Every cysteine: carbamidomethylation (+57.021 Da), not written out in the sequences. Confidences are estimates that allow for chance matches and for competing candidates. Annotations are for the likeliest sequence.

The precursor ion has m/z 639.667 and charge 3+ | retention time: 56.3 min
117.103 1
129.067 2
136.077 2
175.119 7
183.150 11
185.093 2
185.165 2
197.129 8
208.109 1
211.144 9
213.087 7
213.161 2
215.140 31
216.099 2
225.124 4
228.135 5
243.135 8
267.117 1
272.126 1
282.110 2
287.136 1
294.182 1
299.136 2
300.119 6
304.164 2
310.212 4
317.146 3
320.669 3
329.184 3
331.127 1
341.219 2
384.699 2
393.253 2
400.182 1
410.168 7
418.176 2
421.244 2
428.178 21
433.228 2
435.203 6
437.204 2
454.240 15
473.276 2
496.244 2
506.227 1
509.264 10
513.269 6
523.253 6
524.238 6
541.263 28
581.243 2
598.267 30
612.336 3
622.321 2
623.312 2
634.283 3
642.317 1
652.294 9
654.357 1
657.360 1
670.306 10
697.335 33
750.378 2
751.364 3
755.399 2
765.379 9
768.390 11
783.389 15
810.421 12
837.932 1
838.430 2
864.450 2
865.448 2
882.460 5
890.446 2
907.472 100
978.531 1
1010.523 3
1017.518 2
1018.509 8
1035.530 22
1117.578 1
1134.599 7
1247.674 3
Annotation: 175.119 -> y1, 304.164 -> y2, 435.203 -> y3, 598.267 -> y4, 697.335 -> y5, 810.421 -> y6, 907.472 -> y7, 454.240 -> y7(2+), 1035.530 -> y8, 1134.599 -> y9, 1247.674 -> y10, 837.932 -> y14(2+), 243.135 -> b2, 670.306 -> b6, 783.389 -> b7, 882.460 -> b8, 1010.523 -> b9, 287.136 -> y2-NH3, 418.176 -> y3-NH3, 581.243 -> y4-NH3, 890.446 -> y7-NH3, 1017.518 -> y8-H2O, 1018.509 -> y8-NH3, 509.264 -> y8-H2O(2+), 1117.578 -> y9-NH3, 225.124 -> b2-H2O, 437.204 -> b4-H2O, 524.238 -> b5-H2O, 652.294 -> b6-H2O, 765.379 -> b7-H2O, 864.450 -> b8-H2O, 215.140 -> a2, 755.399 -> a7, 183.150 -> internal LP-CO, 185.093 -> internal PD-CO, 185.165 -> internal LV-CO, 211.144 -> internal LP, 213.087 -> internal PD, 213.161 -> internal LV, 216.099 -> internal SQ, 228.135 -> internal VQ, 282.110 -> internal PDS-H2O, 300.119 -> internal PDS, 310.212 -> internal PLV, 329.184 -> internal SQL, 331.127 -> internal DSQ, 341.219 -> internal QLV, 428.178 -> internal PDSQ, 473.276 -> internal PLVY, 541.263 -> internal PDSQL, 136.077 -> imm(Y), 838.430 -> y14(2+)+i
Likeliest peptide: ELPDSQLVQPLVYMER
Posterior probability: 0.99
Runners-up: n/a
Chemical formula: C85H137N21O27S; Matched intensity: 85%; Measured neutral mass: 1915.979 Da

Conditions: The biological material was derived from Homo sapiens. The proteins underwent trypsin digestion. Note that fragmentation was by HCD.